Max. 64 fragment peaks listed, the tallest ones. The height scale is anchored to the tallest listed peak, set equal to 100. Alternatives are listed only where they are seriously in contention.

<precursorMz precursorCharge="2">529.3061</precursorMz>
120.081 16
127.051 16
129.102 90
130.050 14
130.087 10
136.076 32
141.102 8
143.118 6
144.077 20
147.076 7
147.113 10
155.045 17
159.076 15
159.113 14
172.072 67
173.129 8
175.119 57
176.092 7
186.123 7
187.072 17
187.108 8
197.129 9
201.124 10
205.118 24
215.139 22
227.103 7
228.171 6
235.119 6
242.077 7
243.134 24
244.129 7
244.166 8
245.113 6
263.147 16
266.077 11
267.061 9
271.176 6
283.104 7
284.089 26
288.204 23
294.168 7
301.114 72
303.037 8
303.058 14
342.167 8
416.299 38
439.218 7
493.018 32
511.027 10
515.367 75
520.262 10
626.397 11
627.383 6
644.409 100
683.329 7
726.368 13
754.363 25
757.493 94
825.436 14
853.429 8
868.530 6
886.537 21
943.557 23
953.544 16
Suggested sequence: NGELEVKIR (0.99)
Modified residues: none
Bonds covered: 8 of 8
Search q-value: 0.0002
Protein match: Keratin, type I cytoskeletal 19 (KRT19, P08727)
Protein positions: 105-113
Organism: Homo sapiens
Neutral mass: 1056.598 Da
Order taken from the database: none
Assignments:
144.077 → a2
155.045 → b2-NH3
159.076 → int(GE-CO)
172.072 → b2
175.119 → y1
187.072 → int(GE)
215.139 → int(EL-CO)
228.171 → int(VK)
243.134 → int(EL)
271.176 → y2-NH3
283.104 → b3-H2O
284.089 → b3-NH3
288.204 → y2
301.114 → b3
416.299 → y3
515.367 → y4
626.397 → y5-H2O
627.383 → y5-NH3
644.409 → y5
757.493 → y6
868.530 → y7-H2O
886.537 → y7
943.557 → y8

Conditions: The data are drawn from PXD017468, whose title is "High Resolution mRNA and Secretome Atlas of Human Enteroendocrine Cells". Organism(s): Homo sapiens. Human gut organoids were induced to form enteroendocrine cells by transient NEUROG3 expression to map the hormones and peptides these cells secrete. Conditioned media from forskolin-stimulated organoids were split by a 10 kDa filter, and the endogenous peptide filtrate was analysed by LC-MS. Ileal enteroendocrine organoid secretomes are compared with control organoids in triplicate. Digestion: trypsin. Recorded with HCD fragmentation (instrument: Q Exactive HF).